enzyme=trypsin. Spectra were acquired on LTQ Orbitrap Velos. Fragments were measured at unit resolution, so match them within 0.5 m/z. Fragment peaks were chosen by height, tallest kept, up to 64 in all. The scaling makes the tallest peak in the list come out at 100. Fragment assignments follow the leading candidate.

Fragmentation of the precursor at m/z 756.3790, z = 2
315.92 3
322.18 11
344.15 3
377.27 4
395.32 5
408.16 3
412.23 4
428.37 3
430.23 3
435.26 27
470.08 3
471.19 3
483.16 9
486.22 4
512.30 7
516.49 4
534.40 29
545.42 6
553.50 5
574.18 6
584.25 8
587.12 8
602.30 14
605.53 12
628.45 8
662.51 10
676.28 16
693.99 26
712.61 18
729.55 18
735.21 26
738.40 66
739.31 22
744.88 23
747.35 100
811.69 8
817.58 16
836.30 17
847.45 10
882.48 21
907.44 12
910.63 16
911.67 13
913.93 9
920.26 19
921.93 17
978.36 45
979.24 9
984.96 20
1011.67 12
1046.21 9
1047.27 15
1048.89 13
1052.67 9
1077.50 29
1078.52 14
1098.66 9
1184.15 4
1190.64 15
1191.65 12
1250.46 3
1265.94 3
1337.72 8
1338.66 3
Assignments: {"322.18": "y2 +FR", "435.26": "y3 +L", "534.40": "y4 +V", "605.53": "y5 +A", "676.28": "y6 +A", "910.63": "y8 +YA", "1011.67": "y9 +T", "430.23": "b4", "602.30": "b6 +AT", "836.30": "b8 +YA", "907.44": "b9 +A", "978.36": "b10 +A", "1077.50": "b11 +V", "1190.64": "b12 +L", "1337.72": "b13 +F", "516.49": "y4-H2O", "412.23": "b4-H2O", "483.16": "b5-H2O", "584.25": "b6-H2O", "574.18": "a6", "979.24": "b10 isotope", "1078.52": "b11 isotope", "1191.65": "b12 isotope", "1338.66": "b13 isotope"}
Matches:
1. (fo)-NEGTATYAAAVLFR (85%)
Formula: C67H102N18O22
Theoretical neutral mass: 1510.7416 Da
Share of listed intensity explained: 37%
Backbone bonds with an ion: 9 of 13
Neutral mass: 1510.743 Da
Order not fixed by the main ion series: N1-T4, Y7-A8